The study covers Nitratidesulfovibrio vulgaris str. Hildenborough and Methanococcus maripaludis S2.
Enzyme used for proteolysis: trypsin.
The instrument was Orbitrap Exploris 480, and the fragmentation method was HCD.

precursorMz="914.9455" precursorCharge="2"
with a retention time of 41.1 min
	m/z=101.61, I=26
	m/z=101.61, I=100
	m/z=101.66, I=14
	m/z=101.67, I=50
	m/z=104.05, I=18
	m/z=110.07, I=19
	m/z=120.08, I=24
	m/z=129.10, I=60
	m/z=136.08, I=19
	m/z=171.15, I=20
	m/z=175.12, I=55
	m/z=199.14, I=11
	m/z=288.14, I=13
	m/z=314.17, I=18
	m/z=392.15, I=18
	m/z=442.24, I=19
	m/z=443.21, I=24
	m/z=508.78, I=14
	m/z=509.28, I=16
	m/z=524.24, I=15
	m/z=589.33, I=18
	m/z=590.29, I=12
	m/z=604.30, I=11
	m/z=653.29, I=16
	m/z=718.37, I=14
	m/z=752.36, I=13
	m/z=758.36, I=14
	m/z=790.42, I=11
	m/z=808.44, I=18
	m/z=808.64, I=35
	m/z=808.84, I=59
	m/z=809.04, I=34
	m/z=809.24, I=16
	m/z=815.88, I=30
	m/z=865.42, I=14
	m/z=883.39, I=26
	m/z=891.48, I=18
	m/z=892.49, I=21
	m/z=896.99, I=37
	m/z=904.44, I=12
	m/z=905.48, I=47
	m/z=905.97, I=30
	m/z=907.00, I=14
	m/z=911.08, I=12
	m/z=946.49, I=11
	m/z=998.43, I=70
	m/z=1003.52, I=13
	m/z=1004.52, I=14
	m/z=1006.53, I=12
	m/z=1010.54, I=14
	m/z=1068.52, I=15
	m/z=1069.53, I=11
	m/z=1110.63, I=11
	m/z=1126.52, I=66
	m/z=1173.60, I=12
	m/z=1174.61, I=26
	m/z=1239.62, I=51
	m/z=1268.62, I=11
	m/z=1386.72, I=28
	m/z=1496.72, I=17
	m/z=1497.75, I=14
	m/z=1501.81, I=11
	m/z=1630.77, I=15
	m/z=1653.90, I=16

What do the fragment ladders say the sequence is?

The precursor at m/z 914.9455 with charge 2+ has a neutral mass of 1827.876 Da.

The y ladder begins at 19.018 (water plus a proton) and is read from the C-terminus:
y1 175.12: +156.10 = R
y? 524.24: +349.12 = an unassigned stretch
y? 653.29: +129.05 = E
y? 752.36: +99.07 = V
y? 883.39: +131.03 = M
y? 998.43: +115.04 = D
y? 1126.52: +128.09 = K
y? 1239.62: +113.10 = L/I
Step from the final y ion to the whole peptide (MH+): 589.26 = an unassigned stretch

b series, N-terminal end first, starting from the mass of a proton (1.007):
b2 199.14: +198.13 = tentatively V + V
b3 314.17: +115.03 = D
b4 443.21: +129.04 = E
b5 590.29: +147.08 = F
b? 946.49: +356.20 = an unassigned stretch

Result: <198.13>DEFLKDMVE<349.12>R, incomplete where a mass is shown. L is written for L/I.

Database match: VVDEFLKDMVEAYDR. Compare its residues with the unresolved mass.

Gap 198.13 -> VV (198.137)
Gap 349.12 -> AYD (349.127)
Its calculated mass is 1827.871 Da, and the precursor gives 1827.876.

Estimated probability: 0.99
Peak assignments: 104.05 imm(M), 120.08 imm(F), 136.08 imm(Y), 171.15 a2+, 175.12 y1+, 199.14 b2+, 314.17 b3+, 392.15 int(DEF), 443.21 b4+, 524.24 y4+, 590.29 b5+, 653.29 y5+, 752.36 y6+, 758.36 y12++, 815.88 y13++, 865.42 y14++, 883.39 y7+, 946.49 b8+, 998.43 y8+, 1126.52 y9+, 1239.62 y10+
Likely interfering peptide: GLRDLVAVVGEEALTER/2 at m/z 914.01, with 442.24 b4+, 589.33 y5+, 718.37 y6+, 904.44 y8+